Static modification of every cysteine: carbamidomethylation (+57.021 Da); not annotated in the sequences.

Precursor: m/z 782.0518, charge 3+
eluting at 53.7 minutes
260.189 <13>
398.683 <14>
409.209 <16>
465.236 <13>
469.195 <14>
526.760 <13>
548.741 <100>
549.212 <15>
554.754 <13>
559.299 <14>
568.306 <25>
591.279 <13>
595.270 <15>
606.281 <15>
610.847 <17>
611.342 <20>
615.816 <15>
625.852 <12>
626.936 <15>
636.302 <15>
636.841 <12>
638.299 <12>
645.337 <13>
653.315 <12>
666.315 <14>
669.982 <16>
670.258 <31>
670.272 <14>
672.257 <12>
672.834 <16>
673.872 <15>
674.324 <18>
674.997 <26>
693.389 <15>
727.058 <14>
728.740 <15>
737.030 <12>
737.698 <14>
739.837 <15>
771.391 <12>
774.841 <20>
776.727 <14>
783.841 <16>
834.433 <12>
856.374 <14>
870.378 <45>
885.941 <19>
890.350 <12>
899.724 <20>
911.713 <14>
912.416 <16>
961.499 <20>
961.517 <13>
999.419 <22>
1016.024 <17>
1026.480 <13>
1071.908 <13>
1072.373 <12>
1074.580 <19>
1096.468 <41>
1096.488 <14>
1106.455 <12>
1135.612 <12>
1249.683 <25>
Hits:
- LTLHEVALEELPESIGDCYR - 90%
Molecular formula: C102H162N26O35S; Cleavages seen: 6 of 19; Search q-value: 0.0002; Protein match: Disease resistance R13L4/SHOC-2-like LRR domain-containing protein (NEF87_000631, A0ABY6HLR4); Position in protein: 225-244; Neutral mass: 2343.134 Da
What each peak is:
260.189 <13> <none>
398.683 <14> <none>
409.209 <16> <none>
465.236 <13> <none>
469.195 <14> <none>
526.760 <13> <none>
548.741 <100> <y(9)²⁺>
549.212 <15> <none>
554.754 <13> <none>
559.299 <14> <b(10)-H2O²⁺>
568.306 <25> <b(10)²⁺>
591.279 <13> <none>
595.270 <15> <none>
606.281 <15> <none>
610.847 <17> <none>
611.342 <20> <none>
615.816 <15> <none>
625.852 <12> <none>
626.936 <15> <none>
636.302 <15> <none>
636.841 <12> <none>
638.299 <12> <none>
645.337 <13> <none>
653.315 <12> <none>
666.315 <14> <none>
669.982 <16> <none>
670.258 <31> <y(5)>
670.272 <14> <none>
672.257 <12> <none>
672.834 <16> <none>
673.872 <15> <none>
674.324 <18> <none>
674.997 <26> <none>
693.389 <15> <b(6)>
727.058 <14> <none>
728.740 <15> <none>
737.030 <12> <none>
737.698 <14> <none>
739.837 <15> <none>
771.391 <12> <none>
774.841 <20> <none>
776.727 <14> <none>
783.841 <16> <none>
834.433 <12> <none>
856.374 <14> <none>
870.378 <45> <y(7)>
885.941 <19> <none>
890.350 <12> <none>
899.724 <20> <none>
911.713 <14> <none>
912.416 <16> <none>
961.499 <20> <none>
961.517 <13> <none>
999.419 <22> <y(8)>
1016.024 <17> <none>
1026.480 <13> <none>
1071.908 <13> <none>
1072.373 <12> <none>
1074.580 <19> <none>
1096.468 <41> <y(9)>
1096.488 <14> <none>
1106.455 <12> <none>
1135.612 <12> <b(10)>
1249.683 <25> <none>

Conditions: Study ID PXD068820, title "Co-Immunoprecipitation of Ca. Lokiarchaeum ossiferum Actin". This one is from Candidatus Lokiarchaeum ossiferum. Experimental condition: material: formaldehyde-crosslinked cell lysate; treatment: anti-Lokiactin antibody pull-down; extract: immunoprecipitation, on-bead digest. The digest was prepared with trypsin. Mass spectrometer: timsTOF HT.